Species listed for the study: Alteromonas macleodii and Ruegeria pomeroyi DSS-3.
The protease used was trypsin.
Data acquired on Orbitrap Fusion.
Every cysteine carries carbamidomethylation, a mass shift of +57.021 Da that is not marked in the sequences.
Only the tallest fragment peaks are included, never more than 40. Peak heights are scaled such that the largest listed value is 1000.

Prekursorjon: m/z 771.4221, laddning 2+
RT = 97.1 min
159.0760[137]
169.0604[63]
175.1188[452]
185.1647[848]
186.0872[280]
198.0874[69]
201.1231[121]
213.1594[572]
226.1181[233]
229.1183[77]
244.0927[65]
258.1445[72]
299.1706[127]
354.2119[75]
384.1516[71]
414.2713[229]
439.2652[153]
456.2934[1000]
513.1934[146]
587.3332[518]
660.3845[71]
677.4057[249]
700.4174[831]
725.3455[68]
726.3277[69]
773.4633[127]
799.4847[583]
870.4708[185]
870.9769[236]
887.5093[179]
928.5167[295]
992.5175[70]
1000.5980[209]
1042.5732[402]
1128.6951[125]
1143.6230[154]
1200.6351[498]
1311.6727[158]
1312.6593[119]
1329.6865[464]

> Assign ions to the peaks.
175.1188 y(1)
456.2934 y(4)
587.3332 y(5)
700.4174 y(6)
799.4847 y(7)
1042.5732 y(9)
1143.6230 y(10)
1200.6351 y(11)
1329.6865 y(12)
213.1594 b(2)
439.2652 y(4)-NH3
1311.6727 y(12)-H2O
1312.6593 y(12)-NH3
725.3455 b(7)-H2O
726.3277 b(7)-NH3
185.1647 a(2)
159.0760 internal-GT
201.1231 internal-VE-CO
229.1183 internal-VE
244.0927 internal-NE

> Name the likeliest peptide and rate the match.
LVEGTNEVLMPALR
ID confidence: secure
Lower-ranked matches: none found

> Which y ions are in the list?
y1, y4, y5, y6, y7, y9, y10, y11 and y12.

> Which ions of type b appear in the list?
b2.